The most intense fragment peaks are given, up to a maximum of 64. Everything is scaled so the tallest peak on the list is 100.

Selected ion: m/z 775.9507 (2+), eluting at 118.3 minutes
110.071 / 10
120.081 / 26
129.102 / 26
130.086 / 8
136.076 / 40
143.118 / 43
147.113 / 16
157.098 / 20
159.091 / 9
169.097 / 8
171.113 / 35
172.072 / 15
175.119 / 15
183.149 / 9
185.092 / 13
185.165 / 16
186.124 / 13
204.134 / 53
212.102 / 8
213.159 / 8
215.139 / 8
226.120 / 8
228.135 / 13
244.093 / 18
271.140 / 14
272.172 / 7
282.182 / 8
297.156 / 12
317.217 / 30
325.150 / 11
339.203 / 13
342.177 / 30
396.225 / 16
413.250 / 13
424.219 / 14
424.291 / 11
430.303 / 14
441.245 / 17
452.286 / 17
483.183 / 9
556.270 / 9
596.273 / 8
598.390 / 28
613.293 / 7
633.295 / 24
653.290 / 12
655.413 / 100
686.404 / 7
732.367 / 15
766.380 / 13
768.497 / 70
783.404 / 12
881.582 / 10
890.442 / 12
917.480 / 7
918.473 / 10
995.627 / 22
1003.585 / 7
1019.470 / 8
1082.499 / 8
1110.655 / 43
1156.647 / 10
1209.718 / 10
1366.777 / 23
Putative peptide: AVGNVN[+0.9840]NIIGPALIGK (prob. 99%)
Mods: deamidation on N6 | Calculated monoisotopic mass: 1549.8828 Da | Precursor error: +2.6 ppm | Intensity explained: 67% | Bond coverage: 13 of 15 | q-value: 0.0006 | Observed mass: 1549.887 Da | Order not fixed by the main ion series: A1-V2, P11-A12
Identified fragments: 129.102 y1-H2O | 130.086 y1-NH3 | 143.118 a2 | 147.113 y1 | 157.098 int VG | 169.097 int PA | 171.113 b2 | 172.072 int GN | 186.124 y2-H2O | 204.134 y2 | 226.120 int GPA | 228.135 b3 | 271.140 int VGN | 282.182 int PAL | 317.217 y3 | 325.150 b4-NH3 | 339.203 int IGPA | 342.177 b4 | 413.250 a5 | 424.219 b5-NH3 | 430.303 y4 | 441.245 b5 | 452.286 int PALIG | 556.270 b6 | 598.390 y6 | 653.290 b7-NH3 | 655.413 y7 | 766.380 b8-NH3 | 768.497 y8 | 783.404 b8 | 881.582 y9 | 995.627 y10 | 1110.655 y11 | 1209.718 y12

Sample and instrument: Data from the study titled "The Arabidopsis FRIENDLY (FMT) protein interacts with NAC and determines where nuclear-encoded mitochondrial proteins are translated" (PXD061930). Organism(s): Arabidopsis thaliana. The sample: material: seedlings; time: 8 days growth, 6 h biotin labelling; medium: liquid medium; extract: streptavidin-purified biotinylated proteins, on-bead trypsin digest. The protein sample was treated with trypsin for digestion. The instrument in this experiment was Q Exactive Plus.